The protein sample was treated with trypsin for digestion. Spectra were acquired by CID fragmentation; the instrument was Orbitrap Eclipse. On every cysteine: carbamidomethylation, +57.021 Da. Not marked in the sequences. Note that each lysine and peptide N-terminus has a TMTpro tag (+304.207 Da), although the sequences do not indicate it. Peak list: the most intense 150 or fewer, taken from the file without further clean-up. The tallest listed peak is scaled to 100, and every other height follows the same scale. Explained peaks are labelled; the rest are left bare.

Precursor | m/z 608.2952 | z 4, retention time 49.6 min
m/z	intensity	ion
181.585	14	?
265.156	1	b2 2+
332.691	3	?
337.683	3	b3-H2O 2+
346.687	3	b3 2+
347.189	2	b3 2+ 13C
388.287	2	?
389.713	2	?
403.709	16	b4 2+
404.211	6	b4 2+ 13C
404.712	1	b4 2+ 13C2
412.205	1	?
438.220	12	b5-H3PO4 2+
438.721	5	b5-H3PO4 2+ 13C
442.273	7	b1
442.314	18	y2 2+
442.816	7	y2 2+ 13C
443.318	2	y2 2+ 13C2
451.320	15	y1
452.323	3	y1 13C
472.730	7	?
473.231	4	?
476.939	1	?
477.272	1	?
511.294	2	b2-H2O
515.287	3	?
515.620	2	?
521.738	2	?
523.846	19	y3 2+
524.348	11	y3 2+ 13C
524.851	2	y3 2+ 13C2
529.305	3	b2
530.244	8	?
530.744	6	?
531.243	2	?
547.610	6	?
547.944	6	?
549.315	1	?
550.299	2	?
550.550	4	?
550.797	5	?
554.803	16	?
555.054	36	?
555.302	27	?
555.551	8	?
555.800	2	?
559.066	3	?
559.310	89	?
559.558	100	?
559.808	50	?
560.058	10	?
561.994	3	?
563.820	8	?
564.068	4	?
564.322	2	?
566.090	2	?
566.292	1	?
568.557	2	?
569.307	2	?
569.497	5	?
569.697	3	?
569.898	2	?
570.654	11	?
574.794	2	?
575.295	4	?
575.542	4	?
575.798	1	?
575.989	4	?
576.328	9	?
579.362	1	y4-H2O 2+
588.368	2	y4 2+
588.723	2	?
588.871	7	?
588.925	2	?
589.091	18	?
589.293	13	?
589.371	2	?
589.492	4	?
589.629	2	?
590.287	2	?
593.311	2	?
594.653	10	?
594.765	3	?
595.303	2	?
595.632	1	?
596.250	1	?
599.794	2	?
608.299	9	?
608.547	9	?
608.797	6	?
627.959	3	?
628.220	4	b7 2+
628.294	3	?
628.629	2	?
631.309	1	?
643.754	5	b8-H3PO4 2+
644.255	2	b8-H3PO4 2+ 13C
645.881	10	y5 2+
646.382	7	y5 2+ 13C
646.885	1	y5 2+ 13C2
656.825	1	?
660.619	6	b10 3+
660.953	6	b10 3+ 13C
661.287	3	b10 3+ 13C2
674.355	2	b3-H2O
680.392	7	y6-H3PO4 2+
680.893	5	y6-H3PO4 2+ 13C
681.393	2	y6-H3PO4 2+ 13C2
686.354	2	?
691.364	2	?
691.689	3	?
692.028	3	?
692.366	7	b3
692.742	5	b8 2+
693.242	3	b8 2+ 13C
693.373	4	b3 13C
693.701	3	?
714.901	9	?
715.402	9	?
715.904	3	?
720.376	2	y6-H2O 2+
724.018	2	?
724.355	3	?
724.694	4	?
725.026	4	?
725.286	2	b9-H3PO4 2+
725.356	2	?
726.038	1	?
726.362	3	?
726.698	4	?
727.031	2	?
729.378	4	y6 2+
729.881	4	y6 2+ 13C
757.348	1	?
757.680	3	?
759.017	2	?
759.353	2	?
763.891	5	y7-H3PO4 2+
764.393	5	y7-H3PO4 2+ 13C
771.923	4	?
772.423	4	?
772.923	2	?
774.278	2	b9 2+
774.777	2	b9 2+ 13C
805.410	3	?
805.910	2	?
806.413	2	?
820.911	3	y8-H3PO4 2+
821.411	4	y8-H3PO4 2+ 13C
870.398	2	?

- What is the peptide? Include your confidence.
  HSYNS[Phospho]S[Phospho]DEYKK (firm, 99%)

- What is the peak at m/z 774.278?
  The ion b9 2+ accounts for m/z 774.278: the first 9 residues (HSYNSSDEY), charge 2+.

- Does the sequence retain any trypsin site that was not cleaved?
  1 left uncut: after K10.

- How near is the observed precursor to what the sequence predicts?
  Calculation gives m/z 608.2945, hence an error of +1.2 ppm.

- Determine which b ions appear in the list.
  b1, b2, b3, b4, b7, b8, b9 and b10.